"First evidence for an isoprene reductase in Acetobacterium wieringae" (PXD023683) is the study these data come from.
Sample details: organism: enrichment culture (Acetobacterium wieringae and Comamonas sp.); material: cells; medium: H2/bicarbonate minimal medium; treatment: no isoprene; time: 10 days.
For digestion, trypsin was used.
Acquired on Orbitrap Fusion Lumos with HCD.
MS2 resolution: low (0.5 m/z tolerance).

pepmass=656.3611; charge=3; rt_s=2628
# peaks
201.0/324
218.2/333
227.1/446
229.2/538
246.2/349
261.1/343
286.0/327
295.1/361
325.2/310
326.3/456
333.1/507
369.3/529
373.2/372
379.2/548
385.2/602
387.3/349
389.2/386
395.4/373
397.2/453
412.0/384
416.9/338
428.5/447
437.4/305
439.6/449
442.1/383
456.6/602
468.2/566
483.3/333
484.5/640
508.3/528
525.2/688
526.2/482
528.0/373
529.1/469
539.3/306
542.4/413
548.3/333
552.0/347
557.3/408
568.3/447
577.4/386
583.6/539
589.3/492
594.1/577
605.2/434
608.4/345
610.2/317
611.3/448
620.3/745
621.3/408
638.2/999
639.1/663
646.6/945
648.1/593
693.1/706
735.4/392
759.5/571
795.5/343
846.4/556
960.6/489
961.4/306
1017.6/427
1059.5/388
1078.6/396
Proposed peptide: VDVLGVPEVVNSLAELDAK [0.99]
Chemical formula: C87H147N21O30; Theoretical neutral mass: 1966.0623 Da; Explained intensity: 21%; Observed mass: 1966.061 Da
Assignments:
  218.2 y2+
  333.1 y3+
  484.5 b5+
  583.6 b6+
  605.2 b12++
  646.6 y6+
  693.1 y13++
  759.5 y7+
  846.4 y8+
  960.6 y9+
  1059.5 y10+